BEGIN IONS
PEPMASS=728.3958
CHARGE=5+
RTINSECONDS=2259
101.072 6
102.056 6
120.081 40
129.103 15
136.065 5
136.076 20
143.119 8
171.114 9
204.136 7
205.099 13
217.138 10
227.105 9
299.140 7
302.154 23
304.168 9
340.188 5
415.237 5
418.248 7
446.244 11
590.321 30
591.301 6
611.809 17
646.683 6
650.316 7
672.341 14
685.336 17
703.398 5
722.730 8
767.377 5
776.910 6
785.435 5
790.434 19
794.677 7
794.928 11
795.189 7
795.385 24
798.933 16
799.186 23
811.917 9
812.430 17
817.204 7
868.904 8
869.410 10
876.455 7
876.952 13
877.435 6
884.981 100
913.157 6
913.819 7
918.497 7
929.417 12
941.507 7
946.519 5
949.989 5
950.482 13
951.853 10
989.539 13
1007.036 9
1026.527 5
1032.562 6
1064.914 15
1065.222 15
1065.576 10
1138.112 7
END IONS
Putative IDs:
1. FGVAAPEIVTDATDKKIILVDHSDLAQSLENLSK (prob. 90%)
Explained intensity: 33% | Bonds covered: 12 of 33 | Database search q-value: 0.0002 | Protein match: inorganic diphosphatase (C3Y92_11915, A0A4P6HRG7) | Position in protein: 53-86
Assigned peaks:
y5	590.321
y6	703.398
y7	790.434
y8	918.497
y9	989.539
y17²⁺	941.507
y26³⁺	951.853
y28³⁺	1032.562
y29³⁺	1064.914
b2	205.099
b3	304.168
b5	446.244
b7	672.341
y1-H2O	129.103
y16-NH3²⁺	876.455
a5	418.248
int. PEI	340.188
immonium Q	101.072
immonium E	102.056
immonium F	120.081
y16-NH3²⁺ isotope	876.952

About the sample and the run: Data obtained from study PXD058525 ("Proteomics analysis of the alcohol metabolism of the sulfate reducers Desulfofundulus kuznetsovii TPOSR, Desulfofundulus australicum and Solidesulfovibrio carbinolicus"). Sample details: material: cells; genotype: wild type; treatment: electron donor: ethanol; dose: 20 mM; medium: sulfate basal medium with cobalt and vitamin B12; time: mid-exponential phase. enzyme=trypsin. How were the spectra acquired? On Orbitrap Exploris 480, using HCD.